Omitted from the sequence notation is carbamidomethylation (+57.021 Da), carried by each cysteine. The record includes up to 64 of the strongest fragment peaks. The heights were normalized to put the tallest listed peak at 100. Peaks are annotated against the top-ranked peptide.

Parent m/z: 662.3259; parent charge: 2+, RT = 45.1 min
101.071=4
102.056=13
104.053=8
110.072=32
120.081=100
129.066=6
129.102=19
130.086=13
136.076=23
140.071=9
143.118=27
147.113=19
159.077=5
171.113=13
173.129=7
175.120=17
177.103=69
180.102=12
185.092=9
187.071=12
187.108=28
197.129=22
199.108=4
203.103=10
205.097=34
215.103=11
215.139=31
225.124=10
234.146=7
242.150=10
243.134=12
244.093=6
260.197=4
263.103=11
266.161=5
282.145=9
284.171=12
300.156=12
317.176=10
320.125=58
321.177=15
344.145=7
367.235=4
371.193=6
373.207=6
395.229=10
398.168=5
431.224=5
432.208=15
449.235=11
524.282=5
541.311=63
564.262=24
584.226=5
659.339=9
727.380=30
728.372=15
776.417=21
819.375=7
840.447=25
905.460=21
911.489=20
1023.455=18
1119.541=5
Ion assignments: 147.11 = y1 +K, 234.15 = y2 +S, 321.18 = y3 +S, 449.24 = y4 +Q, 564.26 = y5 +D, 776.42 = y7 +LV, 905.46 = y8 +E, 205.10 = b2 +GF, 320.13 = b3 +D, 129.10 = y1-H2O, 130.09 = y1-NH3, 431.22 = y4-H2O, 432.21 = y4-NH3, 177.10 = a2, 344.15 = int DVE, 101.07 = immonium Q, 102.06 = immonium E, 120.08 = immonium F
Interpretation: GFDVELVDQSSK [0.99]
Elemental formula: C57H90N14O22; Mass error: +1.4 ppm; Share of listed intensity explained: 42%; Bond coverage: 9 of 11; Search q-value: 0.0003; Residues whose order the peaks leave open: G1-F2, L6-V7

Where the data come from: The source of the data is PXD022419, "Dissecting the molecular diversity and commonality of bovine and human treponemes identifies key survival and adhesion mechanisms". Experimental condition: organism: Treponema pedis; material: cell pellet. Protease for the digest: trypsin. The data come from Q Exactive.